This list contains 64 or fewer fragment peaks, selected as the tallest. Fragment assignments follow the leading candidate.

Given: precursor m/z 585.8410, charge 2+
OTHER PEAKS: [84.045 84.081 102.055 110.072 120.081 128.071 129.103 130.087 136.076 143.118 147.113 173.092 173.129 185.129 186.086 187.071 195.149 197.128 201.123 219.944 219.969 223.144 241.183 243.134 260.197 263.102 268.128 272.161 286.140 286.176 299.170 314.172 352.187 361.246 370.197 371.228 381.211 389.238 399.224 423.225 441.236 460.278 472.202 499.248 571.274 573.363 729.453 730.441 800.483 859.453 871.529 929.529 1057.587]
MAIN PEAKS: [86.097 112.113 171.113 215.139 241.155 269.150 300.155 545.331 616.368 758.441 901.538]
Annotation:
84.045,immonium E-H2O
84.081,immonium K-NH3
86.097,immonium L/I
102.055,immonium E
129.103,y1-H2O
130.087,y1-NH3
143.118,a2
147.113,y1
171.113,b2
260.197,y2
272.161,a3
299.170,LGQ internal
300.155,b3
314.172,LAE internal
371.228,y3-H2O
389.238,y3
460.278,y4
573.363,y5
758.441,y7
871.529,y8
1057.587,y10
Sequence: LGELGQLAELK
Conf.: very strong, 99%
Elemental formula: C52H91N13O17 | Precursor mass error: +1.6 ppm | Share of listed intensity explained: 37% | Protein: Clumsy, isoform B (clumsy, Q0E8N6) | Taxon: Drosophila melanogaster | Measured neutral mass: 1169.667 Da

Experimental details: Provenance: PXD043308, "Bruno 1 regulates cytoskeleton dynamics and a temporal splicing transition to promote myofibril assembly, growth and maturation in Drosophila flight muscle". Taxon: Drosophila melanogaster. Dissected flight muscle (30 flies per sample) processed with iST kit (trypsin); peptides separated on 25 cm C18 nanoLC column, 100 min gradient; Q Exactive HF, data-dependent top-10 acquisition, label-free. Sample conditions: material: flight muscle. Digestion enzyme: trypsin. Mass spectrometer Q Exactive HF, fragmentation HCD.